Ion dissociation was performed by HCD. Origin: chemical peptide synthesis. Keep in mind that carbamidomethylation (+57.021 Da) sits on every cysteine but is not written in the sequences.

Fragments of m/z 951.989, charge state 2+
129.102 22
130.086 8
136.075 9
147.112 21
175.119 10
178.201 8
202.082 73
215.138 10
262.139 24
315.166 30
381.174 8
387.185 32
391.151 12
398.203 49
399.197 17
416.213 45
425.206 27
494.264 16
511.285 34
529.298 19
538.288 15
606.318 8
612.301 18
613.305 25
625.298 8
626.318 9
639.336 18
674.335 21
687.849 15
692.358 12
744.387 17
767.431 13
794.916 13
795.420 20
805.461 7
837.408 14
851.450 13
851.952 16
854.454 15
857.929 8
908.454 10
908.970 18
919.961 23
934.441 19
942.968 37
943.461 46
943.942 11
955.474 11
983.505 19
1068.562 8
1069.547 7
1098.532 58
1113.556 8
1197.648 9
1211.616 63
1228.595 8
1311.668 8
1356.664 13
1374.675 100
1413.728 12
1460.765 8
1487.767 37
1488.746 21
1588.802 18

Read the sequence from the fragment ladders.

Charge 2+ and m/z 951.989 put the neutral mass of the precursor at 1901.963 Da.

y ladder (C-terminus first), start = water + proton (19.018):
y1 147.112: +128.094 = K
y2 262.139: +115.027 = D
y3 425.206: +163.067 = Y
y4 538.288: +113.082 = L/I
y5 639.336: +101.048 = T
y6 767.431: +128.095 = K
y7 854.454: +87.023 = S
y8 983.505: +129.051 = E
y9 1098.532: +115.027 = D
y10 1211.616: +113.084 = L/I
y11 1374.675: +163.059 = Y
y12 1487.767: +113.092 = L/I
y13 1588.802: +101.035 = T
Interval from the last y ion to the full peptide (MH+): 314.17 = possibly K + W (order not shown)

In the b series, reading runs from the N-terminus and begins at a proton (1.007):
b2 202.082: +201.075 = possibly N + S (order not shown)
b3 315.166: +113.084 = L/I
b4 416.213: +101.047 = T
b5 529.298: +113.085 = L/I
b6 692.358: +163.060 = Y

Putting the steps together: [201.075 Da]LTLYLDESKTLYDK. This is not a full sequence. L = Leu or Ile.

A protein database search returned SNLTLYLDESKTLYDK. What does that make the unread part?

201.075 = SN (calculated 201.075)
Total: 1901.962 Da calculated, 1901.963 Da from the precursor.

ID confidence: secure
Assignments: {"147.11": "y1", "262.14": "y2", "425.21": "y3", "538.29": "y4", "639.34": "y5", "767.43": "y6", "854.45": "y7", "983.51": "y8", "1098.53": "y9", "1211.62": "y10", "606.32": "y10++", "1374.68": "y11", "687.85": "y11++", "1487.77": "y12", "744.39": "y12++", "1588.80": "y13", "794.92": "y13++", "851.45": "y14++", "202.08": "b2", "315.17": "b3", "416.21": "b4", "529.30": "b5", "692.36": "b6", "129.10": "y1-H2O", "130.09": "y1-NH3", "1356.66": "y11-H2O", "398.20": "b4-H2O", "511.29": "b5-H2O", "674.34": "b12-H2O++", "1460.77": "b13-H2O", "942.97": "p-H2O++", "943.46": "p-NH3++", "215.14": "int LT", "136.08": "imm(Y)", "795.42": "y13++ iso1", "851.95": "y14++ iso1"}